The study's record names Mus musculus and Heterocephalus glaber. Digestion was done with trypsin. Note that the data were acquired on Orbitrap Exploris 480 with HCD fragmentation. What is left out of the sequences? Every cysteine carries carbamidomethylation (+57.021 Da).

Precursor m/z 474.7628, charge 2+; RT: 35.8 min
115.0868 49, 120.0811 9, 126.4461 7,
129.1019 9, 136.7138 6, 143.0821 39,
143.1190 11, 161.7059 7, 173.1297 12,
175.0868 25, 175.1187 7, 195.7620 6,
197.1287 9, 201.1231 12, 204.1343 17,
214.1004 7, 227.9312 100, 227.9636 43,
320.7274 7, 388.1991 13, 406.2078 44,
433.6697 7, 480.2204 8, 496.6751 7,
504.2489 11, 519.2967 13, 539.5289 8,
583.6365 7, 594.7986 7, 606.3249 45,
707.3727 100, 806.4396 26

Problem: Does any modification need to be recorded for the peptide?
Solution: Yes, the peptide bears oxidation on W7.

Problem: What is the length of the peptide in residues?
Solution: The peptide is 9 residues long.

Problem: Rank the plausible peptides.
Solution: AAVTSLW[Oxidation]GK
Confidence: 0.90

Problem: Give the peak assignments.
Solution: y6 707.3727, a2 115.0868, y5 606.3249, y3 406.2078, b2 143.0821, y7 806.4396, y2 204.1343, y4 519.2967, y3-H2O 388.1991, internal-VT-CO 173.1297, internal-VT 201.1231, internal-TSLW[Oxidation] 504.2489, y1-H2O 129.1019